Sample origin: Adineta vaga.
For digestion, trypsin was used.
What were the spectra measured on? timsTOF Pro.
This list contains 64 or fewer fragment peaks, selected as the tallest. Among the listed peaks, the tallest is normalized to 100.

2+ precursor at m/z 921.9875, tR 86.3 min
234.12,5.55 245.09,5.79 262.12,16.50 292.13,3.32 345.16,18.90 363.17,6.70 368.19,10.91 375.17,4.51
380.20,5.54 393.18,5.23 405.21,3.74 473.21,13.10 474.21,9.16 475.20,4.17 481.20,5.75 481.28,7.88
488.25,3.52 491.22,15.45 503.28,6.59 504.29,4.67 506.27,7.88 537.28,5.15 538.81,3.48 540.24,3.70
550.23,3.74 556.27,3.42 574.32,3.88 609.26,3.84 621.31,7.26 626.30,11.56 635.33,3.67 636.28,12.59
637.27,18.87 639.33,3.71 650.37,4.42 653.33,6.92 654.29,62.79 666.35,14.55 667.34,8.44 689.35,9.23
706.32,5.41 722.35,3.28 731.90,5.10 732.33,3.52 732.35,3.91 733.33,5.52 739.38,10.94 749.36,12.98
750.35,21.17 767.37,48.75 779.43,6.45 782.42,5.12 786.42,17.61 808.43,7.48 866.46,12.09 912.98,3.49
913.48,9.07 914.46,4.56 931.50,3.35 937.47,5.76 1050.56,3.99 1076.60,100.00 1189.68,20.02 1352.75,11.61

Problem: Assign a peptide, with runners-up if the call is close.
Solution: NFTQYIPLSLYDLQK - very high, 99%

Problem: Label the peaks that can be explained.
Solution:
* 1076.60 = y9
* 654.29 = b5
* 767.37 = b6
* 750.35 = b6-NH3
* 1189.68 = y10
* 345.16 = b3-H2O
* 637.27 = b5-NH3
* 262.12 = b2
* 491.22 = b4
* 666.35 = y5
* 473.21 = b4-H2O
* 749.36 = b6-H2O
* 636.28 = b5-H2O
* 866.46 = y7
* 1352.75 = y11
* 626.30 = a5
* 739.38 = a6
* 689.35 = int. PLSLYD
* 913.48 = precursor-NH3 2+
* 481.28 = y8-H2O 2+
* 363.17 = b3
* 503.28 = y4
* 779.43 = y6
* 245.09 = b2-NH3
* 234.12 = a2
* 782.42 = y13-H2O 2+
* 731.90 = y12-H2O 2+
* 574.32 = int. PLSLY
* 405.21 = int. QYI
* 540.24 = int. FTQY
* 912.98 = precursor-H2O 2+
* 538.81 = y9 2+
* 292.13 = int. QY

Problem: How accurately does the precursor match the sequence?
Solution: Calculation gives m/z 921.9855, hence an error of +2.2 ppm.

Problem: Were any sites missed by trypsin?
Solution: No.

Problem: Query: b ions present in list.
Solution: b2, b3, b4, b5 and b6.